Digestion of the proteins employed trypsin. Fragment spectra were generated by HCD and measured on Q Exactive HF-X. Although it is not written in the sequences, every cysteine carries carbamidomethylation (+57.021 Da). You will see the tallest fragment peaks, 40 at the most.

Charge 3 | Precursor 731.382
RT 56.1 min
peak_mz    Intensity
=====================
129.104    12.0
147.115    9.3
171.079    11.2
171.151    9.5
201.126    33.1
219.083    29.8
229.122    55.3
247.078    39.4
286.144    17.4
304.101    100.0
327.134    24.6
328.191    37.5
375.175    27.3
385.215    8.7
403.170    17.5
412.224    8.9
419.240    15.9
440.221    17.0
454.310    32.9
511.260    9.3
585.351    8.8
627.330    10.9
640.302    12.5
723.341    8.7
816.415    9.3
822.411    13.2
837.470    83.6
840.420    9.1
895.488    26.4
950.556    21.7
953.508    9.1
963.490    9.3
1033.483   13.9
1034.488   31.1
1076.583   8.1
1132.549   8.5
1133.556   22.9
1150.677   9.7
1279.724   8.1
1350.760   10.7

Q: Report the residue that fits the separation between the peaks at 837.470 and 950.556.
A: That is a gap of 113.086, so it matches leucine or isoleucine (L/I) (residue mass 113.084).

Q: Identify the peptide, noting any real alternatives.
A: DMGVPNDIAETVIPLGANTHK
Reliability: confident, 99%

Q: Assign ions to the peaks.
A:
147.115	y1
627.330	y6
837.470	y8
419.240	y8++
950.556	y9
1150.677	y11
1279.724	y12
1350.760	y13
895.488	y17++
247.078	b2
304.101	b3
403.170	b4
129.104	y1-H2O
219.083	a2
375.175	a4
201.126	int. TV
229.122	int. DI
327.134	int. PND
440.221	int. PNDI
511.260	int. PNDIA
640.302	int. PNDIAE